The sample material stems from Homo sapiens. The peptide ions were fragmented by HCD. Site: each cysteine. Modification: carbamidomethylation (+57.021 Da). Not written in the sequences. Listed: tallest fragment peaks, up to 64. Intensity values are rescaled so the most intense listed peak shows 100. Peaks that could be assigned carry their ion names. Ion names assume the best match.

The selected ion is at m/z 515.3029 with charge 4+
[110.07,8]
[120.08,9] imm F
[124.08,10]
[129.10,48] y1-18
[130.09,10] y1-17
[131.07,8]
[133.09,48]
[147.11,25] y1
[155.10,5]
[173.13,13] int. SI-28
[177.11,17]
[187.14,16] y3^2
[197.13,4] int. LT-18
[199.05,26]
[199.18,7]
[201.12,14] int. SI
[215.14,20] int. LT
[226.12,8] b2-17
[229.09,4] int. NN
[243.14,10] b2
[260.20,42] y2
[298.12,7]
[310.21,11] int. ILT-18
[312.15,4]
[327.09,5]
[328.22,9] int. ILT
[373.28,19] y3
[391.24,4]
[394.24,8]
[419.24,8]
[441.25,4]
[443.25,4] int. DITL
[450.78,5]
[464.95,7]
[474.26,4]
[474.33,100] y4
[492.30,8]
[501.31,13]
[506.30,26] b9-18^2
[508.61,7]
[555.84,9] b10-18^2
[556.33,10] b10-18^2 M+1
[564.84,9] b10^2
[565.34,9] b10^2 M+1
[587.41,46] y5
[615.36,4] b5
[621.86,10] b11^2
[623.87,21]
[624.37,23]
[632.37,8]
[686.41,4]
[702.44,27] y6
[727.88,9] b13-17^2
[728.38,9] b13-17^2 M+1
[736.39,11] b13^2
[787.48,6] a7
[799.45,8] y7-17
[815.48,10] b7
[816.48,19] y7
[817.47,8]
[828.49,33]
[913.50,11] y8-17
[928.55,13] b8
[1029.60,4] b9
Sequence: KNPKFSILTVNNDITLLK
Conf.: 99%
Modifications: none
Calculated mass: 2057.1885 Da
Backbone bonds with an ion: 13 of 17
Precursor neutral mass: 2057.182 Da
Order taken from the database: K1-N2, P3-F5, S6-I7